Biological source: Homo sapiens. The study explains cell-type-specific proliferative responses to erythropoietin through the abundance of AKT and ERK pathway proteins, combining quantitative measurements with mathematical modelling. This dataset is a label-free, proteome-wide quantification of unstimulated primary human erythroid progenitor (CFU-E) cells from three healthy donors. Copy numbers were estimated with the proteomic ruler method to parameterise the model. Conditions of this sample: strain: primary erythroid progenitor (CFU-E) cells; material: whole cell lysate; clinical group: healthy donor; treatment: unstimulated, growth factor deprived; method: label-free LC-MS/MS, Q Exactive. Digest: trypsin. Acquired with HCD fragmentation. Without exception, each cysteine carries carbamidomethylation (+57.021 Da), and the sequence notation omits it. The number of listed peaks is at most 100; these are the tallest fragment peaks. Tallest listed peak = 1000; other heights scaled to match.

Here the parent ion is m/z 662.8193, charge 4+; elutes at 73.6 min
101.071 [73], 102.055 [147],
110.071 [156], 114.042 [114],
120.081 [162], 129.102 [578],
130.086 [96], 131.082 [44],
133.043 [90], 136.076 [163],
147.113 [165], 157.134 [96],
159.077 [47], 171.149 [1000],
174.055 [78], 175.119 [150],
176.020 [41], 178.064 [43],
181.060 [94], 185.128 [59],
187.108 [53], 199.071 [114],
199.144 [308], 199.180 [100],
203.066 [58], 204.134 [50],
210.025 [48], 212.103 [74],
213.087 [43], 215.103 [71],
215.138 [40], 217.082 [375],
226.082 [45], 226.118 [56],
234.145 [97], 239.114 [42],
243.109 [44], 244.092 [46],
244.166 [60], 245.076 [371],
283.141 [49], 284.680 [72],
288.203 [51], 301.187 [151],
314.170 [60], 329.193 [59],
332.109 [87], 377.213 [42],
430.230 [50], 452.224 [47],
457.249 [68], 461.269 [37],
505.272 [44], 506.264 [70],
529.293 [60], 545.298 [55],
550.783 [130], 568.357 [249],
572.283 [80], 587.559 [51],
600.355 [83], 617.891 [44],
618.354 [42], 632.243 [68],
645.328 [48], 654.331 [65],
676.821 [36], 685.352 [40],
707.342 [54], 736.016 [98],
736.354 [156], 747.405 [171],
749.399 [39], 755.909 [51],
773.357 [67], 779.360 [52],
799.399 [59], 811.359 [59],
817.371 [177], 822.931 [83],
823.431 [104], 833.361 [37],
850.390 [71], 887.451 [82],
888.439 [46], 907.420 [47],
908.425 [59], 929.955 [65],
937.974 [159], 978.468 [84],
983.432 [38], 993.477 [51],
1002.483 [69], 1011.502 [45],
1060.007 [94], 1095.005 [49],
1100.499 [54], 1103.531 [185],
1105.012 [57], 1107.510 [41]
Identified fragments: 147.113 = y1, 234.145 = y2, 461.269 = y4, 822.931 = y14++, 887.451 = y15++, 937.974 = y16++, 1002.483 = y17++, 1060.007 = y18++, 1103.531 = y19++, 736.016 = y19+++, 817.371 = y21+++, 850.390 = y22+++, 199.144 = b2, 314.170 = b3, 129.102 = y1-H2O, 130.086 = y1-NH3, 993.477 = y17-H2O++, 1095.005 = y19-NH3++, 907.420 = b16-H2O++, 171.149 = a2, 332.109 = int(DES), 101.071 = imm(Q), 102.055 = imm(E), 736.354 = y19+++ M+1, 823.431 = y14++ M+1
Top candidate: VVDESDETENQEEKAKENLNLSK
Confidence: very strong
Alternatives: none found
Modified residues: none | Theoretical neutral mass: 2647.2461 Da | Error: +0.8 ppm | Intensity explained: 41% | Bond coverage: 12 of 22 | Protein: WD repeat and HMG-box DNA-binding protein 1 (WDHD1, O75717) | Position in protein: 1086-1108 | Organism: Homo sapiens